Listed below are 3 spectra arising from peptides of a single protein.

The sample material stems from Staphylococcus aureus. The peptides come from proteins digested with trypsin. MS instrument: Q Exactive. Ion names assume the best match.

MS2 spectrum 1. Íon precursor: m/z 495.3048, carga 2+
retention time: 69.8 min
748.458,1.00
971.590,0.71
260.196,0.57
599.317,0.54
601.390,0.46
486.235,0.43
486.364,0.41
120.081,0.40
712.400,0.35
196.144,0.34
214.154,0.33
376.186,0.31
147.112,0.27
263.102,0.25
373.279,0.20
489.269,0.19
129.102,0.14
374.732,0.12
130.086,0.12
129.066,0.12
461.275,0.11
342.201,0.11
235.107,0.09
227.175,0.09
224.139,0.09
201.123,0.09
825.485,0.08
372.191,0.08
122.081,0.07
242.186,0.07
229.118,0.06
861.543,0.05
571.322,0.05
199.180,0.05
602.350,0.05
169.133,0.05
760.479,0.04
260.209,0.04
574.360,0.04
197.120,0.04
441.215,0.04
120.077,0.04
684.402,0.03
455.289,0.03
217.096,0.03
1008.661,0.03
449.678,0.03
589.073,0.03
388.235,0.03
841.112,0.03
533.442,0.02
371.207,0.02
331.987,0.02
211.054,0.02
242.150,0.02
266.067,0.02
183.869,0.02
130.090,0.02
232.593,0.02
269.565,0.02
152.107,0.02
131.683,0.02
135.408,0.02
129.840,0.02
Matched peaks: 120.081 = imm. F, 129.102 = y1-H2O+, 130.086 = y1-NH3+, 147.112 = y1+, 199.180 = int(LI-CO), 201.123 = int(DL-CO), 214.154 = a2+, 224.139 = b2-H2O+, 227.175 = int(LI), 229.118 = int(DL), 235.107 = int(FD-CO), 242.150 = b2+, 242.186 = y2-H2O+, 260.196 = y2+, 263.102 = int(FD), 342.201 = int(DLI), 371.207 = b3-H2O+, 372.191 = b3-NH3+, 373.279 = y3+, 374.732 = y6++, 376.186 = int(IFD), 455.289 = int(DLIL), 486.235 = b4-H2O+, 486.364 = y4+, 489.269 = int(IFDL), 599.317 = b5-H2O+, 601.390 = y5+, 712.400 = b6-H2O+, 748.458 = y6+, 825.485 = b7-H2O+, 861.543 = y7+
Putative peptide: QIFDLILK 99%

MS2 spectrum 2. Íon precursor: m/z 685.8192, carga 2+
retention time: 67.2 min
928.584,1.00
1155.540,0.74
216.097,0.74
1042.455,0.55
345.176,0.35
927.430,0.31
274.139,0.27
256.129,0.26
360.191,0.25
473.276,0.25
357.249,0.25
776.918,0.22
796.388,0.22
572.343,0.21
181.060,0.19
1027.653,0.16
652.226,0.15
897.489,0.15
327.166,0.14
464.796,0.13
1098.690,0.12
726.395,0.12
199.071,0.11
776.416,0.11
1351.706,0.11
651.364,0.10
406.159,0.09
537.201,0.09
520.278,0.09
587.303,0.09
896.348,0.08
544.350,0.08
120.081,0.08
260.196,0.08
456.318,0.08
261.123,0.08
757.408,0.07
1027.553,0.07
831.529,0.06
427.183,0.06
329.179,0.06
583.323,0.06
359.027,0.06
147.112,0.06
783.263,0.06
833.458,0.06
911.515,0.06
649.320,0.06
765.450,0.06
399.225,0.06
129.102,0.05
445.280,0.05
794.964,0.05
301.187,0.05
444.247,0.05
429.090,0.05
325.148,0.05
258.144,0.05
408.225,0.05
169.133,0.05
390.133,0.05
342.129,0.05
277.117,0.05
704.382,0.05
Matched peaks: 120.081 = imm. F, 129.102 = y1-H2O+, 147.112 = y1+, 199.071 = b2-NH3+, 216.097 = b2+, 260.196 = y2+, 301.187 = a3+, 329.179 = b3+, 390.133 = int(EEM), 406.159 = int(FEE), 427.183 = b4-NH3+, 520.278 = y4+, 537.201 = int(MFEE), 649.320 = y5+, 796.388 = y6+, 927.430 = y7+, 1042.455 = y8+, 1155.540 = y9+
Putative peptide: SQIDMFEEMIK 99%

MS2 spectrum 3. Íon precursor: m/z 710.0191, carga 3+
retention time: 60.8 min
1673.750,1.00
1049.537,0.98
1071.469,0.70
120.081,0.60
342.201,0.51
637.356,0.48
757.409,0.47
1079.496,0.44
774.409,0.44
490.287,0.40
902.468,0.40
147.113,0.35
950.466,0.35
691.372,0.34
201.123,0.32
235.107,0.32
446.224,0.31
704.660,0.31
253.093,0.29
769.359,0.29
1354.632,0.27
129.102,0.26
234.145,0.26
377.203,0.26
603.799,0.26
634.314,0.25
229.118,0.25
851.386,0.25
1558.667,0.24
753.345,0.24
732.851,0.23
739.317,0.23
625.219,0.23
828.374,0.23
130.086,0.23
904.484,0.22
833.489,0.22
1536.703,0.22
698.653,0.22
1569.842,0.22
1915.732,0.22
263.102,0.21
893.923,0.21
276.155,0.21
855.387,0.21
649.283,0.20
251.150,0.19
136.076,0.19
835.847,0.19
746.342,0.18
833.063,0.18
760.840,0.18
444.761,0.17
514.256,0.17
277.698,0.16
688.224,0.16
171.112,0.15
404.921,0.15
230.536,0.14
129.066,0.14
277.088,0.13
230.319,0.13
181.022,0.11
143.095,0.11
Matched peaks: 120.081 = imm. F, 129.066 = int(GA), 129.102 = y1-H2O+, 130.086 = y1-NH3+, 147.113 = y1+, 201.123 = a2+, 229.118 = b2+, 235.107 = int(DF-CO), 251.150 = int(IH), 253.093 = int(HD), 263.102 = int(DF), 276.155 = y2+, 342.201 = b3+, 377.203 = y3+, 490.287 = y4+, 637.356 = y5+, 746.342 = b13++, 774.409 = y6+, 828.374 = y14-H2O++, 893.923 = y15++, 902.468 = y8+, 950.466 = y16++, 1049.537 = y9+, 1079.496 = b9+, 1354.632 = b12+, 1536.703 = y13+, 1673.750 = y14+
Putative peptide: LDLIHDQEDFGAHFLTEK 99%

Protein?
DNA polymerase III subunit alpha (dnaE, P63979).

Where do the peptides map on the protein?
LDLIHDQEDFGAHFLTEK (184-201), QIFDLILK (675-682), SQIDMFEEMIK (1006-1016).

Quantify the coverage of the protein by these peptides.
Coverage = 37/1065 residues = 3%.